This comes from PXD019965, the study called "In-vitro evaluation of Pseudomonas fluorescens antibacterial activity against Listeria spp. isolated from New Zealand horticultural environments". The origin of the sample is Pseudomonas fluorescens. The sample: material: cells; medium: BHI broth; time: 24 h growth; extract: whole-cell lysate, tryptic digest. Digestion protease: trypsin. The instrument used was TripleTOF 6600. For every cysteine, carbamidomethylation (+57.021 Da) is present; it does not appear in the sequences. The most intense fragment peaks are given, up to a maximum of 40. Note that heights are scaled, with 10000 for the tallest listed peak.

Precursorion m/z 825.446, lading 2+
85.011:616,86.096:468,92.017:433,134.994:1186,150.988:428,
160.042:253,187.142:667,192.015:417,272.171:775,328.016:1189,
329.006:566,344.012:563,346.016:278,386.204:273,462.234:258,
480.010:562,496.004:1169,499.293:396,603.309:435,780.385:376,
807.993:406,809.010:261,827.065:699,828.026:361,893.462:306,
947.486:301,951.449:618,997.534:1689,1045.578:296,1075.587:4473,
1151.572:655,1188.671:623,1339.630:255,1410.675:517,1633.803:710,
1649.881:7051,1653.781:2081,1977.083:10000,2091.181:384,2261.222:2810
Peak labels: 1075.587 -> y9; 1188.671 -> y10 +L; 462.234 -> b5; 86.096 -> imm. L/I
Ranking: {"AGIGYLPQEASIFRK": "low, 60%"}